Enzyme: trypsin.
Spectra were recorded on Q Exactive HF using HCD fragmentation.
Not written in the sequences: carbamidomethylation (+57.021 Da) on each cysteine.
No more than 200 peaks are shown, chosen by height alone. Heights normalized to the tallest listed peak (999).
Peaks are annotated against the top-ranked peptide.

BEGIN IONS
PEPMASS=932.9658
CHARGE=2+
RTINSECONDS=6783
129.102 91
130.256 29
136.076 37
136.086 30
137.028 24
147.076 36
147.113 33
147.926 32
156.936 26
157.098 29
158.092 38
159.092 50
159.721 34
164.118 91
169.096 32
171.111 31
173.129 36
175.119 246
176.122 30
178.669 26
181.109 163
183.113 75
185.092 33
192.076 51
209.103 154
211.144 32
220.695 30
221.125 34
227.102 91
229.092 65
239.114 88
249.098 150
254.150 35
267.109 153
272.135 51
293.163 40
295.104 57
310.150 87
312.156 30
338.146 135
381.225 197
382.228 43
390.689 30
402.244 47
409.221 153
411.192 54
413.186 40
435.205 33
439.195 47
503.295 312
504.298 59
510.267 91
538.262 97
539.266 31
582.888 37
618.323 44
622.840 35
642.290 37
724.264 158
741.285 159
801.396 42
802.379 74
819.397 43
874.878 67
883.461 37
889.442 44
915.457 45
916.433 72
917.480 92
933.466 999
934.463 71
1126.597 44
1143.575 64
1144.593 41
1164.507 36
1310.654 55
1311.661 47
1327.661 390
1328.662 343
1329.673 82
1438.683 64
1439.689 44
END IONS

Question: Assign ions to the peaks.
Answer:
- 158.092: y1-17
- 159.092: immonium W
- 173.129: a2
- 175.119: y1
- 176.122: y1+i
- 183.113: b2-18
- 254.150: b3-18
- 272.135: y2-17
- 310.150: int. TAH
- 338.146: int. AHE
- 381.225: a4
- 382.228: a4+i
- 402.244: y3
- 409.221: b4
- 439.195: int. TAHE
- 503.295: y4
- 504.298: y4+i
- 510.267: a5
- 538.262: b5
- 539.266: b5+i
- 618.323: y5
- 801.396: b8-18
- 819.397: b8
- 917.480: y7
- 1143.575: y9
- 1310.654: y11-17
- 1311.661: y11-17+i
- 1327.661: y11
- 1328.662: y11+i
- 1329.673: y11+2i
- 1438.683: y12-18
- 1439.689: y12-18+i

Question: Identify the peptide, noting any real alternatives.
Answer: VTAHEPSPEWLDTLNR (confidence 99%)